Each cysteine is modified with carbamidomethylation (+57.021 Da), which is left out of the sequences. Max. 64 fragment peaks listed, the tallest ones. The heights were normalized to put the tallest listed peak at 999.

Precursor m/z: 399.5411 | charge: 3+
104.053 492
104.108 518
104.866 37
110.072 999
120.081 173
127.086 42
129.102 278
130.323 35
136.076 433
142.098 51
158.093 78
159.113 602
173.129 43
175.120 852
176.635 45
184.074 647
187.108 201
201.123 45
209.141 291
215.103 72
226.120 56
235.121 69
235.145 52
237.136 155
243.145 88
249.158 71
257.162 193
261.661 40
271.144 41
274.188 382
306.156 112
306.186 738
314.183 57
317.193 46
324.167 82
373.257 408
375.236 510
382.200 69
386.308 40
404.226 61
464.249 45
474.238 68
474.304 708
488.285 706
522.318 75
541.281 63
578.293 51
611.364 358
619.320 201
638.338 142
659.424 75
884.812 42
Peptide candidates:
  NKTYAMDVVR (prob. 99%)
Calculated mass: 1195.6019 Da
Precursor mass error: -0.4 ppm
Cleavages seen: 6 of 9
Protein's organism: Neurospora crassa
Precursor neutral mass: 1195.601 Da
Residues the ladder does not order: N1-K2, T3-A5
Fragment assignments: y1+ 175.120, y2+ 274.188, y3+ 373.257, y4+ 488.285, y5+ 619.320, b2+ 243.145, b5+ 578.293, y1-NH3+ 158.093, y2-NH3+ 257.162, b2-NH3+ 226.120, int. KTYA 464.249, Imm-M 104.053, Imm-Y 136.076

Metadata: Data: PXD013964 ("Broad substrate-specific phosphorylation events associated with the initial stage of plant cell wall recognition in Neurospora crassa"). In terms of species, the sample is from Neurospora crassa. Sample conditions: strain: FGSC 2489; genotype: wild type; medium: Vogel's salts, pre-grown on 2% sucrose; treatment: D-xylose; dose: 2 mM; time: 2 minute. The digest was prepared with trypsin. Instrument of acquisition: Q Exactive.